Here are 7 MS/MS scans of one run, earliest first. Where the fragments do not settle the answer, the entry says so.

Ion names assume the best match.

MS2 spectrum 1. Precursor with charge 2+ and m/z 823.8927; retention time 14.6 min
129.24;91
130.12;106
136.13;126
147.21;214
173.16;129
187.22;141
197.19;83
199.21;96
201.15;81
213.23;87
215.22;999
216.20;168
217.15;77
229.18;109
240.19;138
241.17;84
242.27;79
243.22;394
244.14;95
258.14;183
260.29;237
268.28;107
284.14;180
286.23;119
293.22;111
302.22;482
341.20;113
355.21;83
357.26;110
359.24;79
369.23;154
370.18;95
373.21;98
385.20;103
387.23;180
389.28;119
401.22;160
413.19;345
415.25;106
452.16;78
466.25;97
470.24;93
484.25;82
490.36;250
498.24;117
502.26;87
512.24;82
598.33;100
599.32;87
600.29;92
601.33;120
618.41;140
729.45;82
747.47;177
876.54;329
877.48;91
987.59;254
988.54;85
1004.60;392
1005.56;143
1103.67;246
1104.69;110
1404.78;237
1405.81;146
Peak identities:
215.22 → a_2
243.22 → b_2
1004.60 → y_8
876.54 → y_7
987.59 → y_8-NH3
490.36 → y_4
1103.67 → y_9
260.29 → y_2
1404.78 → y_12
147.21 → y_1
387.23 → a_4
747.47 → y_6
1405.81 → y_12 isotope
1005.56 → y_8 isotope
618.41 → y_5
389.28 → y_3
341.20 → b_3-NH3
1104.69 → y_9 isotope
415.25 → b_4
129.24 → y_1-H2O
877.48 → y_7 isotope
988.54 → y_8-NH3 isotope
729.45 → y_6-H2O
Best hit: LEN[+0.9840]GEVQEEQTELK, very likely
Modified residues: deamidation on N3
Bond coverage: 11 of 13

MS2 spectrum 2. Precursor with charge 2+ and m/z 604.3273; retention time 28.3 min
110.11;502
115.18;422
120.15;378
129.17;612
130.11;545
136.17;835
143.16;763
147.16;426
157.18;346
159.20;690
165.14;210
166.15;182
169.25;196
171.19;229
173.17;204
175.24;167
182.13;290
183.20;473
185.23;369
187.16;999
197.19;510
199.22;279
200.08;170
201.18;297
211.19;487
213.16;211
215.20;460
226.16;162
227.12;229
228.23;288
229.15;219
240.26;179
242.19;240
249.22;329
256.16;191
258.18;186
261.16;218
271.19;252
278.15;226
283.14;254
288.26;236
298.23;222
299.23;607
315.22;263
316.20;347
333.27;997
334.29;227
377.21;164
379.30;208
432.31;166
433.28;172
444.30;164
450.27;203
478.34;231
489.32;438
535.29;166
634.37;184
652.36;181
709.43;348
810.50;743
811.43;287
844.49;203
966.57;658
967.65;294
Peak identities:
333.27 → y_2
136.17 → imm Y
143.16 → b_2
810.50 → y_7
159.20 → imm W
966.57 → y_9
129.17 → y_1-H2O
299.23 → b_4
489.32 → y_4
147.16 → y_1
115.18 → a_2
709.43 → y_6
967.65 → y_9 isotope
811.43 → y_7 isotope
315.22 → y_2-H2O
271.19 → a_4
242.19 → b_3
634.37 → y_5-H2O
652.36 → y_5
432.31 → y_3
Best hit: AAVGVTGYGVWK, near certain
Modified residues: none
Bond coverage: 10 of 11

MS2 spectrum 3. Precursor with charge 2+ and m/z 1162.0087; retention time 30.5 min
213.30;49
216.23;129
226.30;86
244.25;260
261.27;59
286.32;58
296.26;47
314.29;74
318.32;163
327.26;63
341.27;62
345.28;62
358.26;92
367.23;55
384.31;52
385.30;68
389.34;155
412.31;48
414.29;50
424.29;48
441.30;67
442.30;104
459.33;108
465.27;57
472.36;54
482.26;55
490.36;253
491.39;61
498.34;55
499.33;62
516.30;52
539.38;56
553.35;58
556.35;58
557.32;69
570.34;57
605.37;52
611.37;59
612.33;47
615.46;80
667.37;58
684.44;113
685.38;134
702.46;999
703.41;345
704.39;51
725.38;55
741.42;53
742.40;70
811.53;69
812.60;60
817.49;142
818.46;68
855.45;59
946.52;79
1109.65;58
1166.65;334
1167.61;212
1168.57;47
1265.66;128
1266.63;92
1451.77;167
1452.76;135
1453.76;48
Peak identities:
702.46 → y_7
703.41 → y_7 isotope
1166.65 → y_11
244.25 → b_2
490.36 → y_5
1167.61 → y_11 isotope
1451.77 → y_13
318.32 → y_3
389.34 → y_4
817.49 → y_8
1452.76 → y_13 isotope
685.38 → b_7-NH3
216.23 → a_2
1265.66 → y_12
684.44 → y_7-H2O or b_7-H2O
459.33 → b_4
442.30 → b_4-NH3
358.26 → b_3
1266.63 → y_12 isotope
226.30 → b_2-H2O
946.52 → y_9
742.40 → b_8-NH3
811.53 → y_15^2
818.46 → y_8 isotope
441.30 → b_4-H2O
499.33 → b_5-NH3
341.27 → b_3-NH3
491.39 → y_5 isotope
855.45 → b_9-NH3
261.27 → y_2
1109.65 → y_10
570.34 → b_6-NH3
498.34 → b_5-H2O
472.36 → y_5-H2O
741.42 → b_8-H2O
516.30 → b_5
605.37 → y_6
Best hit: NENTGADGIWVGYEDPDTAGNK, near certain
Modified residues: none
Bond coverage: 17 of 21

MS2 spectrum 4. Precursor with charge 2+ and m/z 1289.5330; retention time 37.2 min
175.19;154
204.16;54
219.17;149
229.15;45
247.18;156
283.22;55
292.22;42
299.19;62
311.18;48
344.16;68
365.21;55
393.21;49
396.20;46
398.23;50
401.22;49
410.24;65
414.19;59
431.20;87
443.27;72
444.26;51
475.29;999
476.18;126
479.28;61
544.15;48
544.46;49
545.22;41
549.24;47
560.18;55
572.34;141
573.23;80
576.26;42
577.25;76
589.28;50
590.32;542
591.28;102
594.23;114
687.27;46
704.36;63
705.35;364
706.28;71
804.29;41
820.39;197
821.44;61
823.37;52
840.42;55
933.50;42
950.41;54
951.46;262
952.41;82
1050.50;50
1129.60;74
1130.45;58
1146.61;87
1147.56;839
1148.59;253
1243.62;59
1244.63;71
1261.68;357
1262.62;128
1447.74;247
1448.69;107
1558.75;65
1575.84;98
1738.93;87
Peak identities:
475.29 → y_4
1147.56 → y_10
590.32 → y_5
705.35 → y_6
1261.68 → y_11
951.46 → y_8
1148.59 → y_10 isotope
1447.74 → y_12
820.39 → y_7
247.18 → b_2
175.19 → y_1
219.17 → a_2
572.34 → y_5-H2O
1262.62 → y_11 isotope
476.18 → y_4 isotope
594.23 → b_5-NH3
1448.69 → y_12 isotope
591.28 → y_5 isotope
1575.84 → y_13
1738.93 → y_14
952.41 → y_8 isotope
1129.60 → y_10-H2O
706.28 → y_6 isotope
1244.63 → y_11-NH3
410.24 → b_3
1558.75 → y_13-NH3
479.28 → b_4-H2O
821.44 → y_7 isotope
1243.62 → y_11-H2O
840.42 → b_7
823.37 → b_7-NH3
1050.50 → y_9
401.22 → y_3-NH3
687.27 → y_6-H2O
229.15 → b_2-H2O
933.50 → y_8-H2O
Best hit: VFYSNNDYQWNPVMDDN[+0.9840]GNER, very likely
Modified residues: deamidation on N17
Bond coverage: 14 of 20

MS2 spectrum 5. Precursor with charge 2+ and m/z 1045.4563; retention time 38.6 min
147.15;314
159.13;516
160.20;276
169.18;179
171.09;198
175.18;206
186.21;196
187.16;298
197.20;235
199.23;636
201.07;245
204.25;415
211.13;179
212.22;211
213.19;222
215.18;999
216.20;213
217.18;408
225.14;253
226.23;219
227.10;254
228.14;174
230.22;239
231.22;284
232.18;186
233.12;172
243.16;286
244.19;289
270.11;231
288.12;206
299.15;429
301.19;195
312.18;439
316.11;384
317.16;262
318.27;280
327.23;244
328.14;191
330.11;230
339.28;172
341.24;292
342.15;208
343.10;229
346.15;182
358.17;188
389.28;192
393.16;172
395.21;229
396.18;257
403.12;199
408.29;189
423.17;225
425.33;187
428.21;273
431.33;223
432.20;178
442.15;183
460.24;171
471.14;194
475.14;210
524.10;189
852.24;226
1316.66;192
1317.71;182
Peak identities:
215.18 → a_2
159.13 → imm W
312.18 → b_3-H2O
299.15 → y_3-H2O
204.25 → y_2
147.15 → y_1
187.16 → y_2-NH3
243.16 → b_2
225.14 → b_2-H2O
330.11 → b_3
431.33 → y_4
186.21 → y_2-H2O
Best hit: EISEWEFTEDNYDNIGK picked at isotope +1, likely

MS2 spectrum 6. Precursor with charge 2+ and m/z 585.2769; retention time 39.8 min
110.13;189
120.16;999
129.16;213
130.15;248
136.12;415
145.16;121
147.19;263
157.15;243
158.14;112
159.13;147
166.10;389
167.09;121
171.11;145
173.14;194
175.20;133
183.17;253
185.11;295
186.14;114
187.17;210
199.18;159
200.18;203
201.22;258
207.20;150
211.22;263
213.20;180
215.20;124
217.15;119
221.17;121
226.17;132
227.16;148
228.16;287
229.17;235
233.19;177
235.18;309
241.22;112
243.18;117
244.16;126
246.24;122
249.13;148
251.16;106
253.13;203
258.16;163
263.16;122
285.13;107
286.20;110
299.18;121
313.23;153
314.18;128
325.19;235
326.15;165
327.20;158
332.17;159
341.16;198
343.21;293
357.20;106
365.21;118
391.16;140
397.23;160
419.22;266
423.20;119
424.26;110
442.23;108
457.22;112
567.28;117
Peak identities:
120.16 → imm F
166.10 → y_1
235.18 → y_2-H2O
343.21 → b_3
228.16 → b_2
211.22 → b_2-NH3
325.19 → b_3-H2O
253.13 → y_2
200.18 → a_2
397.23 → y_4
442.23 → b_4
Best hit: QVDVPSFSGSF, near certain
Modified residues: none
Bond coverage: 6 of 10

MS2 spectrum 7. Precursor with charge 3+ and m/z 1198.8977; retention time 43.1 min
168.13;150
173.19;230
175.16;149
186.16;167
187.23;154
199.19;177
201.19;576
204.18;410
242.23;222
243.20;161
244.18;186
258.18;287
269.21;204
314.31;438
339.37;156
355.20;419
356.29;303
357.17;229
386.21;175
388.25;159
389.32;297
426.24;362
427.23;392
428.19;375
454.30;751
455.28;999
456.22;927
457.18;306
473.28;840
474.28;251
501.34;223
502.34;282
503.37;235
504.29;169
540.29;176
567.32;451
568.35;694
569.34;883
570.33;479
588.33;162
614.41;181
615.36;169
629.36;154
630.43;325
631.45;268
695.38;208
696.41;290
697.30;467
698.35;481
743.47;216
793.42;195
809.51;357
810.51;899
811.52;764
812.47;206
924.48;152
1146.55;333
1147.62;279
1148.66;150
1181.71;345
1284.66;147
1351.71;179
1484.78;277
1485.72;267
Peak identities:
455.28 → y_4-H2O
473.28 → y_4
201.19 → b_2
314.31 → b_3
427.23 → b_4
1146.55 → y_10
1147.62 → y_10 isotope
1484.78 → y_13
1485.72 → y_13 isotope
474.28 → y_4 isotope
173.19 → a_2
743.47 → b_8
1351.71 → b_13
386.21 → y_3
588.33 → y_5
175.16 → y_1
Best hit: SLIIDGSGLNHEDPTDAFIISNHSEVNEDSPNR picked at isotope +2, likely; SLIIDGSGLNHEDPTDAFIISNHSEVN[+0.9840]EDSPNR picked at isotope +1, long shot
The extra dalton could be deamidation or an isotope peak.

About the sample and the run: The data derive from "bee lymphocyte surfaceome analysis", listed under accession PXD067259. Sample: Apis mellifera. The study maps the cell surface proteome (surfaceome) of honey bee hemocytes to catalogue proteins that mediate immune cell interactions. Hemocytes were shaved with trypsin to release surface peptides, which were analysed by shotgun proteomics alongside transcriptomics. Hemolymph hemocytes pelleted, washed with EDTA-DPBS or EDTA-ABC, cell-surface shaving with trypsin 1 h at 37°C, supernatant further digested 16 h, Omix tip cleanup; nano LC (uPAC column) on Orbitrap Exploris 240, 60 min DDA shotgun. Conditions of this sample: material: hemocytes; extract: cell-surface tryptic shaving peptides. The protease used was trypsin. Setup: Orbitrap Exploris 240, HCD. Fragment tolerance: 0.5 m/z.